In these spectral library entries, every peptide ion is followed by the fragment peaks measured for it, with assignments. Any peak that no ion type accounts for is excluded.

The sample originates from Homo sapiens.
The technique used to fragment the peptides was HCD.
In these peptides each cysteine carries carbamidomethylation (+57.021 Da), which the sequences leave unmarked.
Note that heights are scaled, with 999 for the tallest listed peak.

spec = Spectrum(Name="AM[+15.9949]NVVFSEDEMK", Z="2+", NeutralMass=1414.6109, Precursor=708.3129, MZ=[120.081,129.103,130.087,147.113,155.082,186.124,214.119,219.080,245.077,262.086,269.125,278.153,313.188,333.123,361.154,368.195,404.197,407.196,432.191,461.152,479.179,503.267,514.234,522.222,531.260,651.264,676.315,676.815,738.297,885.366,984.435,1083.502,1180.530,1197.547], int=[79,94,64,118,117,133,74,671,37,71,109,126,67,520,102,65,393,73,423,40,31,37,56,129,51,83,98,100,320,697,999,147,46,412], assignment=["imm(F)","y1-H2O","y1-NH3","y1","b2-CH4SO","int(NV-CO)","int(NV)","b2","int(ED)","int(M[+15.9949]N)","b3-CH4SO","y2","int(NVV)","b3","int(M[+15.9949]NV)","b4-CH4SO","a4","y3","b4","int(SEDE)","int(FSED)","a5","b5-NH3","y4","b5","y5","parent-CH4SO^2","parent-CH4SO^2 13C","y6","y7","y8","y9","y10-NH3","y10"])
Posterior probability: 99%

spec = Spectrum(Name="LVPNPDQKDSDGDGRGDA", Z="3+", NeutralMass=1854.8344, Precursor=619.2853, MZ=[185.165,213.160,341.145,424.182,475.226,548.566,548.902,601.757,602.249,610.759,647.275,707.793,708.293,716.799,717.300,762.300,773.817,822.346,822.847,849.331,964.351,1092.457,1432.589], int=[820,210,269,164,613,167,216,82,290,298,483,156,162,877,999,206,69,282,346,376,415,180,73], assignment=["a2","b2","int(PDQ)","int(PNPD)","y5","y16^3","y16^3 13C","y12-H2O^2","y12-NH3^2","y12^2","y7","y14-H2O^2","y14-H2O^2 13C","y14^2","y14^2 13C","y8","y15^2","y16^2","y16^2 13C","y9","y10","y11","y14"])
Posterior probability: 99%

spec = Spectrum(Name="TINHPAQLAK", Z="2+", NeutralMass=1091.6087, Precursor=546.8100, MZ=[110.072,129.103,130.087,147.113,187.145,215.140,218.151,224.116,252.110,297.157,329.183,331.235,381.700,382.727,410.241,431.236,438.248,439.748,459.294,466.243,481.281,496.291,530.333,538.302,627.385,634.333,734.395,745.363,762.395,764.444,847.481,861.466,875.478,878.489,946.518], int=[151,155,129,182,744,190,160,93,193,181,43,82,49,89,99,84,213,238,49,152,92,42,100,148,999,54,44,43,212,161,52,61,117,360,105], assignment=["imm(H)","y1-H2O","y1-NH3","y1","a2","b2","y2","int(NH-CO)","int(NH)","int(PAQ)","b3","y3","b7^2","y7^2","int(PAQL)","y8-NH3^2","a4","y8^2","y4","b4","int(PAQLA)","y9^2","y5","parent-NH3^2","y6","b6","a7","b7-NH3","b7","y7","a8","y8-NH3","b8","y8","b9"])
Posterior probability: 90%

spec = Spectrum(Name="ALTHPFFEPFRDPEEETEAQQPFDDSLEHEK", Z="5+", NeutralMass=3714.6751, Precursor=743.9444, MZ=[110.072,120.081,157.134,185.129,200.104,211.120,213.087,217.134,231.098,239.114,245.129,257.126,267.110,276.156,328.163,342.131,360.157,395.242,405.226,413.214,423.236,475.184,521.238,542.258,608.779,663.804,664.300,667.357,727.832,728.326,729.862,772.357,814.425,842.911,857.402,887.401,907.434,943.471,971.957,1013.477,1078.003,1086.997,1119.498,1198.541,1216.553,1327.583], int=[258,185,181,84,200,84,95,209,139,239,109,140,87,67,128,86,106,144,91,199,327,88,67,159,637,187,371,113,108,171,107,185,206,328,205,94,450,221,322,194,72,127,179,66,999,99], assignment=["imm(H)","imm(F)","a2","b2","int(AQ)","int(TH-CO)","int(DP)","int(PF-CO)","int(ET)","int(TH)","int(PF)","int(QQ)","int(EH)","y2","int(AQQ)","int(DPE)","int(PFD)","a4","b4-H2O","y3","b4","int(PFDD)","int(PFFE)","y4","y10^2","y11-H2O^2","y11-NH3^2","b6","y12-H2O^2","y12-NH3^2","b12^2","y13^2","b7","b14^2","y7","y15^2","b15^2","b8","b16^2","b17-H2O^2","b18-H2O^2","b18^2","y9","y10-H2O","y10","y11-NH3"])
Posterior probability: 99%